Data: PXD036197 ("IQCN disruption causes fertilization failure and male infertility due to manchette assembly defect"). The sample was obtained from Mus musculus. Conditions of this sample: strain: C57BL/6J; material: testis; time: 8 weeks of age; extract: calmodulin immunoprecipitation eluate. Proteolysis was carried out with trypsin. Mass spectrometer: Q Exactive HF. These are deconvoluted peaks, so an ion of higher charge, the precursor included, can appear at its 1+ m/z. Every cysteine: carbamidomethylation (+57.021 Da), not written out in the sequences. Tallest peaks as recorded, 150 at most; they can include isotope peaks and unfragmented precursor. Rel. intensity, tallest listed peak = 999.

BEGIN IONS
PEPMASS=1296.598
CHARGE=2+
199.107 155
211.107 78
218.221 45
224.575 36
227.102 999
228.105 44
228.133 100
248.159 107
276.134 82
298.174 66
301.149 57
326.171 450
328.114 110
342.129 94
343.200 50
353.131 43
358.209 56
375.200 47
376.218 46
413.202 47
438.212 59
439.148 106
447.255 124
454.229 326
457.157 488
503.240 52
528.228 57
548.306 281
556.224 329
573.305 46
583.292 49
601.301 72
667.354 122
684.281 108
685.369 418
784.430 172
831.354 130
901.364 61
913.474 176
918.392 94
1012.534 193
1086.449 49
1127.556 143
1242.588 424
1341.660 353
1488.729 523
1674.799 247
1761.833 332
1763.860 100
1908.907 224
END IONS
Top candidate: DDPEVQFSWFVDDVEVHTAQTK
Estimated probability: 99%
Formula: C116H166N28O40
Calculated mass: 2591.1816 Da
Bond coverage: 18 of 21
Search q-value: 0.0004
Neutral mass: 2591.181 Da
Order taken from the database: D1-P3, T21-K22
Peak identities:
248.159  y2
376.218  y3
447.255  y4
548.306  y5
685.369  y6
784.430  y7
913.474  y8
1012.534  y9
1127.556  y10
1242.588  y11
1341.660  y12
1488.729  y13
1674.799  y14
1761.833  y15
1908.907  y16
328.114  b3
457.157  b4
556.224  b5
684.281  b6
831.354  b7
918.392  b8
358.209  y3-H2O
667.354  y6-H2O
439.148  b4-H2O
901.364  b8-NH3
1086.449  b9-H2O
528.228  a5
199.107  internal PE-CO
227.102  internal PE
228.133  internal VQ
276.134  internal QF
301.149  internal TAQ
326.171  internal PEV
342.129  internal DPE
375.200  internal VQF
438.212  internal HTAQ
454.229  internal PEVQ
228.105  internal PE M+1